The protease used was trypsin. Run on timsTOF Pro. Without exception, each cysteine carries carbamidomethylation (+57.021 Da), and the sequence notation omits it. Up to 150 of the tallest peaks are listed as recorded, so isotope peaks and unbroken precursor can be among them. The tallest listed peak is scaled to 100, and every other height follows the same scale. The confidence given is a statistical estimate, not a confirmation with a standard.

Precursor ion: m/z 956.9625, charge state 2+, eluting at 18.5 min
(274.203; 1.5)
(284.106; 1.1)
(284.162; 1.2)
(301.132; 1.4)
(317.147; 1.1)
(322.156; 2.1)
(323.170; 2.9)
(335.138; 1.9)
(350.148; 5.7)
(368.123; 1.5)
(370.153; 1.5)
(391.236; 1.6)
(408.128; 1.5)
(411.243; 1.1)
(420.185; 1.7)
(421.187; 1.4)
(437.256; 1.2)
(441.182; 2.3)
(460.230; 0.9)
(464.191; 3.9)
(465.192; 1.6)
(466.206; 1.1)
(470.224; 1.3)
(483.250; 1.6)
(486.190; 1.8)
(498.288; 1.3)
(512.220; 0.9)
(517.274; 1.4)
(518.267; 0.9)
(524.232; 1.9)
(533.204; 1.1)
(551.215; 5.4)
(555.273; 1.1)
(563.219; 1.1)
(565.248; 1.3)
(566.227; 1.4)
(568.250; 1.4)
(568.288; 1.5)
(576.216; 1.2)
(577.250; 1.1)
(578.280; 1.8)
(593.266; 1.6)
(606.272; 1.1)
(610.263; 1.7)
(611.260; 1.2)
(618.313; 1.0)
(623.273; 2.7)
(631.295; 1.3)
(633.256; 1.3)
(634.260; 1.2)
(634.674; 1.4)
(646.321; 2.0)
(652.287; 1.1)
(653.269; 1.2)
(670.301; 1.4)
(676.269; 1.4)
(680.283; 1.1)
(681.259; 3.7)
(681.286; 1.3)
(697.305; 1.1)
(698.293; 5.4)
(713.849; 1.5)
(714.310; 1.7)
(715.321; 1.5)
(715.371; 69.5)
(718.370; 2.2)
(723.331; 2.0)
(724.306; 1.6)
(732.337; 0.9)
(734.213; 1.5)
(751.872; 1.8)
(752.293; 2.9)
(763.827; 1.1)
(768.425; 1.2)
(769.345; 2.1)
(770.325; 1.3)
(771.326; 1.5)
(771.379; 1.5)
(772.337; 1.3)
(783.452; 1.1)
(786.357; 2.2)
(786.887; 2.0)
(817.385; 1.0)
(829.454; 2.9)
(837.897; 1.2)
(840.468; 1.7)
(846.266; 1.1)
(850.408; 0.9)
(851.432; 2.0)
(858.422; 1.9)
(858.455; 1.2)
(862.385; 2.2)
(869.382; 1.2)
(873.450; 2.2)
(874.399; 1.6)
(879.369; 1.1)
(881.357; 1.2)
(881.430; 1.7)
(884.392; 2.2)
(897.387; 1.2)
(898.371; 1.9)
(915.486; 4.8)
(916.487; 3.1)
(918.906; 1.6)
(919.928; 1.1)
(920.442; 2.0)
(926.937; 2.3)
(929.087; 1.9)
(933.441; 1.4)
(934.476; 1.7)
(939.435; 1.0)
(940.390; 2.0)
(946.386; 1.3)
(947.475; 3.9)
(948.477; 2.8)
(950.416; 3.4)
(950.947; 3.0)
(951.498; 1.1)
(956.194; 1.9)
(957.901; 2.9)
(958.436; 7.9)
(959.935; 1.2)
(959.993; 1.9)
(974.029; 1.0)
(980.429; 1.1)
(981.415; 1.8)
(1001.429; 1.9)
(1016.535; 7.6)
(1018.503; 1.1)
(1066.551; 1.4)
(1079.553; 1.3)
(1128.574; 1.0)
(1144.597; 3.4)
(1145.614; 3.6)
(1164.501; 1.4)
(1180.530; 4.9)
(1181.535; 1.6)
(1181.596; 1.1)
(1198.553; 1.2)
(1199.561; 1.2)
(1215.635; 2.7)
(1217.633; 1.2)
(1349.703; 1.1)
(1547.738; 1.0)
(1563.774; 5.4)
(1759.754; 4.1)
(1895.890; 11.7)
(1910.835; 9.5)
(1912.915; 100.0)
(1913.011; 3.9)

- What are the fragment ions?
  317.147,int QTS
322.156,a2
350.148,b2
420.185,int NSFA
464.191,b3
465.192,b3 isotope
517.274,y4
533.204,b4-H2O
551.215,b4
618.313,y5
670.301,a5
680.283,b5-H2O
681.259,b5-NH3
698.293,b5
715.371,y6
752.293,b6-NH3
879.369,b7-H2O
897.387,b7
915.486,y8
916.487,y8 isotope
980.429,b8-H2O
981.415,b8-NH3
1016.535,y9
1144.597,y10
1180.530,b10-H2O
1181.535,b10-H2O isotope
1198.553,b10
1199.561,b10 isotope
1215.635,y11
1563.774,y14
1912.915,precursor

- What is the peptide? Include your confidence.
  1. YWNSFAQTSIPTENVR, high

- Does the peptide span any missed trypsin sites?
  No missed sites.